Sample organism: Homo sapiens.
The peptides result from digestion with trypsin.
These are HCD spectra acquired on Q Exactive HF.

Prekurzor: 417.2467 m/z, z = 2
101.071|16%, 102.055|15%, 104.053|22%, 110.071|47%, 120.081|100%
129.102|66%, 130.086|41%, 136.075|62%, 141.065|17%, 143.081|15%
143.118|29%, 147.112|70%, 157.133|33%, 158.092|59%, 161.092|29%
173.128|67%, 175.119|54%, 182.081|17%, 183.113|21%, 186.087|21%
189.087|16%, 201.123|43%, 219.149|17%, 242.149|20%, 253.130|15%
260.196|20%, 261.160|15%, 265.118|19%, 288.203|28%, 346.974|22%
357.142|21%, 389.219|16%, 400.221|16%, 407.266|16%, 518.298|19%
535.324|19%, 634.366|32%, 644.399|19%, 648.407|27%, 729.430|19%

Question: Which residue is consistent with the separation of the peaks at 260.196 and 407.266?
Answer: The observed gap, 147.070, agrees with the residue mass of phenylalanine (F), 147.068.

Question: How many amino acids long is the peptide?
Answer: 7 residues long.

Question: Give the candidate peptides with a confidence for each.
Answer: NALQFIK (near certain)

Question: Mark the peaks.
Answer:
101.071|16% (immonium Q), 102.055|15% (n/a), 104.053|22% (n/a), 110.071|47% (n/a), 120.081|100% (immonium F)
129.102|66% (y1-H2O), 130.086|41% (y1-NH3), 136.075|62% (n/a), 141.065|17% (n/a), 143.081|15% (n/a)
143.118|29% (n/a), 147.112|70% (y1), 157.133|33% (n/a), 158.092|59% (a2), 161.092|29% (n/a)
173.128|67% (n/a), 175.119|54% (n/a), 182.081|17% (n/a), 183.113|21% (n/a), 186.087|21% (b2)
189.087|16% (n/a), 201.123|43% (n/a), 219.149|17% (n/a), 242.149|20% (n/a), 253.130|15% (n/a)
260.196|20% (y2), 261.160|15% (n/a), 265.118|19% (n/a), 288.203|28% (n/a), 346.974|22% (n/a)
357.142|21% (n/a), 389.219|16% (internal-LQF), 400.221|16% (n/a), 407.266|16% (y3), 518.298|19% (y4-NH3)
535.324|19% (y4), 634.366|32% (n/a), 644.399|19% (n/a), 648.407|27% (y5), 729.430|19% (n/a)

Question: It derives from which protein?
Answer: Phosphorylase b kinase regulatory subunit beta (PHKB, Q93100), residues 600 to 606.

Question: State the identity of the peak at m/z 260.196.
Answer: The identity of the m/z 260.196 peak is y2: the last 2 residues (IK), charge 1+.

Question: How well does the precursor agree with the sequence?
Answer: The calculated m/z equals 417.2476; accordingly, the error equals -2.2 ppm.

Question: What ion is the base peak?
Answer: The ion observed at m/z 120.081 is immonium F. It represents the immonium ion of phenylalanine.